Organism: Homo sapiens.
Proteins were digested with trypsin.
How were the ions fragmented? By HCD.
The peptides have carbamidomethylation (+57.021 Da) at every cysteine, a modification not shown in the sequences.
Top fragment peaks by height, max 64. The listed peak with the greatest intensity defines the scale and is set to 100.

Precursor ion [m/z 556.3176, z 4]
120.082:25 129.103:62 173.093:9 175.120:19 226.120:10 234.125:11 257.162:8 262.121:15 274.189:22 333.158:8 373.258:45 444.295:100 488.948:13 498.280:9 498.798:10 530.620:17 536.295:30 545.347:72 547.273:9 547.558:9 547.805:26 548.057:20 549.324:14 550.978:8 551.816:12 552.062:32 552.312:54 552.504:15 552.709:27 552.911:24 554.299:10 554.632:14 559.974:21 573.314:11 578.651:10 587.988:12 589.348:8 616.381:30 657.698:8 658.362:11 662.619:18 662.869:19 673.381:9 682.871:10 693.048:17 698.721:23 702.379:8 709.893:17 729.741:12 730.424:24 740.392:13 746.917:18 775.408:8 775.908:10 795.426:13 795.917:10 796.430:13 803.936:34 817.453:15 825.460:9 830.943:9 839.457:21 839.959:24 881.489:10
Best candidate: KNFAKSKWRQAFNATAVVR
Est. probability: 0.99
Formula: C101H160N32O25
Calculated mass: 2221.2232 Da
Error: +8.1 ppm
Explained intensity: 60%
Measured neutral mass: 2221.241 Da
Order not shown by the fragments: N2-K5, S6-K7, W8-A11
Peak labels:
imm. F	120.082
internal-AT	173.093
y(1)	175.120
b(2)-17	226.120
internal-NF-28	234.125
y(2)-17	257.162
internal-NF	262.121
y(2)	274.189
internal-NFA	333.158
y(3)	373.258
y(4)	444.295
b(12)(3+)	498.280
b(13)(3+)	536.295
y(5)	545.347
precursor-18(4+)	551.816
precursor-17(4+)	552.062
precursor-17(4+)+i	552.312
b(14)(3+)	559.974
b(5)	589.348
y(6)	616.381
b(11)(2+)	673.381
y(18)(3+)	698.721
y(12)(2+)	709.893
y(7)	730.424
b(12)(2+)	746.917
b(13)-17(2+)	795.426
b(13)(2+)	803.936
y(14)(2+)	817.453
b(14)-17(2+)	830.943
b(14)(2+)	839.457
b(14)(2+)+i	839.959